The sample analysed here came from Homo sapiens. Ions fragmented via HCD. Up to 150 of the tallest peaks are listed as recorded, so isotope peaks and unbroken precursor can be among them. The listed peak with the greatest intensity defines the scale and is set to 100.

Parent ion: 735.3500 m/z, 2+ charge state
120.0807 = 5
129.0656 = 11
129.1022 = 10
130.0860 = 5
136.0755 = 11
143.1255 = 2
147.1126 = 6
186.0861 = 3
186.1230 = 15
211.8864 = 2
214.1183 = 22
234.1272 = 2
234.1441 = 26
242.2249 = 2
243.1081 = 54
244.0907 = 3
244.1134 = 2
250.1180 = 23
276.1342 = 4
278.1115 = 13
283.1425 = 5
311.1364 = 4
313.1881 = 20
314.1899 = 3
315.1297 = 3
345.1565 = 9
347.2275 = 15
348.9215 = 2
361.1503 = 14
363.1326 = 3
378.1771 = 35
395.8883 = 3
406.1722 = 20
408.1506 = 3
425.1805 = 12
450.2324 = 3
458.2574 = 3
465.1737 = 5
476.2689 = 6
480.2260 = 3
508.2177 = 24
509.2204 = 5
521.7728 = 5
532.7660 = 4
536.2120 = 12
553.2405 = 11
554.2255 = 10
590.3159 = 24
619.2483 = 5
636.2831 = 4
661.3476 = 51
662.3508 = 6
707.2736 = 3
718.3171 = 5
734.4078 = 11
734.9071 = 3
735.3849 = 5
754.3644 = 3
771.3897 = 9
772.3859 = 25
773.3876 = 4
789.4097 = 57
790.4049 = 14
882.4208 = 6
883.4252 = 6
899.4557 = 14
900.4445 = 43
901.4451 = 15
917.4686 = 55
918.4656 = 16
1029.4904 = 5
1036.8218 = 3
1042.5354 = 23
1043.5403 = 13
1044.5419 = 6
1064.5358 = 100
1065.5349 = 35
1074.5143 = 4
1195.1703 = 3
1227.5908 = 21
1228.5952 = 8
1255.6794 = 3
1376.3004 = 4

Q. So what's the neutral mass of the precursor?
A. 1468.685 Da, i.e. (m/z − 1.00728) × 2.

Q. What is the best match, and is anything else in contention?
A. GANYFQQANELSK, 90%

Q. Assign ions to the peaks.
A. 147.11 [y1] | 234.14 [y2] | 347.23 [y3] | 476.27 [y4] | 590.32 [y5] | 661.35 [y6] | 789.41 [y7] | 917.47 [y8] | 1064.54 [y9] | 532.77 [y9^2] | 1227.59 [y10] | 129.07 [b2] | 243.11 [b3] | 406.17 [b4] | 553.24 [b5] | 129.10 [y1-H2O] | 130.09 [y1-NH3] | 458.26 [y4-H2O] | 771.39 [y7-H2O] | 772.39 [y7-NH3] | 899.46 [y8-H2O] | 900.44 [y8-NH3] | 450.23 [y8-H2O^2] | 536.21 [b5-NH3] | 378.18 [a4] | 186.09 [AN internal] | 244.09 [NE internal] | 250.12 [NY-CO internal] | 276.13 [FQ internal] | 278.11 [NY internal] | 283.14 [YF-CO internal] | 311.14 [YF internal] | 315.13 [ANE internal] | 425.18 [NYF internal] | 120.08 [imm(F)] | 136.08 [imm(Y)] | 244.11 [b3 iso1] | 662.35 [y6 iso1] | 773.39 [y7-NH3 iso1] | 901.45 [y8-NH3 iso1] | 918.47 [y8 iso1] | 1065.53 [y9 iso1] | 1228.60 [y10 iso1]

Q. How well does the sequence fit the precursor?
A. Referenced to the computed m/z of 735.3546, the error is -6.3 ppm.